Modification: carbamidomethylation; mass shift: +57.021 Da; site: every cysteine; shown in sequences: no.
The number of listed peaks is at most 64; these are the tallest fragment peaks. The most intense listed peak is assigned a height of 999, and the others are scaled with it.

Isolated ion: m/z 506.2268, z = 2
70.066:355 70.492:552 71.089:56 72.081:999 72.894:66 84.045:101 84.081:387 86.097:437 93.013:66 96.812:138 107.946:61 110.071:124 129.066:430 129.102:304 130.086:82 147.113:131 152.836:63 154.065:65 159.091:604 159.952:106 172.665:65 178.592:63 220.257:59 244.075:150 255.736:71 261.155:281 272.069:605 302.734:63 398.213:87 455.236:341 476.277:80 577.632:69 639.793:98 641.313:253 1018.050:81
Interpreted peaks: y1 +K = 147.113; y2 +N = 261.155; y3 +H = 398.213; y4 +G = 455.236; y5 +W = 641.313; b2 +(pyro)-QC = 272.069; y1-H2O = 129.102; y1-NH3 = 130.086; a1 = 84.045; a2 = 244.075; immonium V = 72.081; immonium K-NH3 = 84.081; immonium H = 110.071; immonium W = 159.091
Peptide call: (pyro)-QCVWGHNK
P(correct): 99%
PTMs: cyclisation to pyroglutamate on the N-terminus
Chemical formula: C44H62N14O12S
Theoretical neutral mass: 1010.4392 Da
Explained intensity: 59%
Bonds covered: 6 of 7
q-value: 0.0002
Protein: Peptidase inhibitor 16 (PI16, Q6UXB8)
Organism: Homo sapiens
Precursor neutral mass: 1010.439 Da

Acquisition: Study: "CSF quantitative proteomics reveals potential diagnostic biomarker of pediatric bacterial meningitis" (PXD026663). Source organism: Homo sapiens. Sample details: material: cerebrospinal fluid. Protein cleavage by trypsin. Tandem mass spectra were obtained on Q Exactive. Multiply charged fragments may be listed at their singly charged m/z, since the data were charge-deconvoluted.